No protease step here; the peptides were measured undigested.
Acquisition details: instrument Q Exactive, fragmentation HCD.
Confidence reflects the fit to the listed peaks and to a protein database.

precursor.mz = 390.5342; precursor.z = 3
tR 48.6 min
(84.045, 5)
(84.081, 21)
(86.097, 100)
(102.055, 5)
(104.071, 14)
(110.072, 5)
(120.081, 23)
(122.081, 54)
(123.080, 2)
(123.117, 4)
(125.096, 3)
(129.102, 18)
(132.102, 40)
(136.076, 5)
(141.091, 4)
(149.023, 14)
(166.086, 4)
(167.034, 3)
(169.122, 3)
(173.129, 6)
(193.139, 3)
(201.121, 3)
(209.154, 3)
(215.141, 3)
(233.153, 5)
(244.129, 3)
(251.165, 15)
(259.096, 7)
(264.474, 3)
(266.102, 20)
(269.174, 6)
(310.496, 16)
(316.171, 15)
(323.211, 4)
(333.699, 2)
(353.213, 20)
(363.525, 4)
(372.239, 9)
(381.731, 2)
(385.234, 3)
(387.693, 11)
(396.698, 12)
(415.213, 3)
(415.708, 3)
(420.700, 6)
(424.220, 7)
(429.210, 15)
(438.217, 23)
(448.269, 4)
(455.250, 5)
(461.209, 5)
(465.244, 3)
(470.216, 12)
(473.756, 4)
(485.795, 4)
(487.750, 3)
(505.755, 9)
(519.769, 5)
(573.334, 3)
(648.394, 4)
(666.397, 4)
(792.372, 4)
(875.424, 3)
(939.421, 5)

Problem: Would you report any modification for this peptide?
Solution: Yes (oxidation on M8).

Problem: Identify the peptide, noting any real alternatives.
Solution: KDKEFGSM(ox)VL (near certain)

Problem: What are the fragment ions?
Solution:
m/z 84.045: imm E-18
m/z 84.081: imm K-17
m/z 86.097: imm L/I
m/z 102.055: imm E
m/z 120.081: imm F
m/z 132.102: y1
m/z 244.129: b2
m/z 387.693: b7-18(2+)
m/z 396.698: b7(2+)
m/z 461.209: b8-18(2+)
m/z 470.216: b8(2+)
m/z 875.424: b8-64
m/z 939.421: b8

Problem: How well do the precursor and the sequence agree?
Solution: The calculated m/z equals 390.5339; accordingly, the error equals +0.8 ppm.

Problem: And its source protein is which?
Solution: Replication factor C subunit 5 (RFC5, P40937), residues 79 to 88.

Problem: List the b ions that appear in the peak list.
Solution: b2, b7 and b8.

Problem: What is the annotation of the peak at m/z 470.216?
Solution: The peak at m/z 470.216 is assigned to b8(2+), which represents the first 8 residues (KDKEFGSM), charge 2+.